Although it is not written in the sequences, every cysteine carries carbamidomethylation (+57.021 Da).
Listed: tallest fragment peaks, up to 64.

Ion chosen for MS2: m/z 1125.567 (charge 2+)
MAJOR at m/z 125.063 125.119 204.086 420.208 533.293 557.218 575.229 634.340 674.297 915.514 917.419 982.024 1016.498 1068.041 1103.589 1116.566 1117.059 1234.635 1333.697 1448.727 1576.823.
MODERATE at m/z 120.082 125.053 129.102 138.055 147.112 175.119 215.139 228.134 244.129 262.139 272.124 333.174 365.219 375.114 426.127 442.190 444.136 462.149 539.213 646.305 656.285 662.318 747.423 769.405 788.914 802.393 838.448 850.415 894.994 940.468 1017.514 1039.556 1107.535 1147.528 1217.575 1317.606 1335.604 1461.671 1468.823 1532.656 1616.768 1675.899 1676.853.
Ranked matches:
1. DGDSSLVKDVMSTPAITLSADK, near certain
Modified residues: none | Backbone bonds with an ion: 18 of 21 | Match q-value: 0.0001 | Protein match: CBS domain-containing protein (AXG93_2145s1340, A0A176W059) | Location: 174-195 | Observed mass: 2249.119 Da | Order not shown by the fragments: G2-D3, S12-T13, P14-A15
Fragment assignments: 129.10: y1-H2O, 147.11: y1, 215.14: int(IT), 244.13: y2-H2O, 262.14: y2, 333.17: y3, 375.11: b4, 420.21: y4, 444.14: b5-H2O, 462.15: b5, 533.29: y5, 557.22: b6-H2O, 575.23: b6, 634.34: y6, 646.31: a7, 656.29: b7-H2O, 674.30: b7, 747.42: y7, 788.91: y15++, 802.39: b8, 838.45: y16++, 850.42: b17-H2O++, 894.99: y17++, 915.51: y9, 917.42: b9, 982.02: y19++, 1016.50: b10, 1068.04: y21++, 1103.59: y11, 1116.57: p-H2O++, 1117.06: p-H2O++ 13C, 1147.53: b11, 1234.64: y12, 1317.61: b13-H2O, 1333.70: y13, 1335.60: b13, 1448.73: y14, 1576.82: y15, 1616.77: b16, 1675.90: y16

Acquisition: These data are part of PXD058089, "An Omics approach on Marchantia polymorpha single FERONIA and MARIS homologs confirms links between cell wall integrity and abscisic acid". Biological source: Marchantia polymorpha. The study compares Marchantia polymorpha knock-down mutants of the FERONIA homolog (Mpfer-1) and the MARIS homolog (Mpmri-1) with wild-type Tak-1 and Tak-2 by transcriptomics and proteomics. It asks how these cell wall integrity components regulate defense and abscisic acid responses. Conditions of this sample: run type: fraction series; material: thallus with rhizoids; pooled conditions: Tak-1, Tak-2, Mpfer-1, Mpmri-1; extract: strong cation exchange fractionation; fraction: SCX fraction 5. The protein sample was treated with trypsin for digestion. These are HCD spectra acquired on Q Exactive Plus.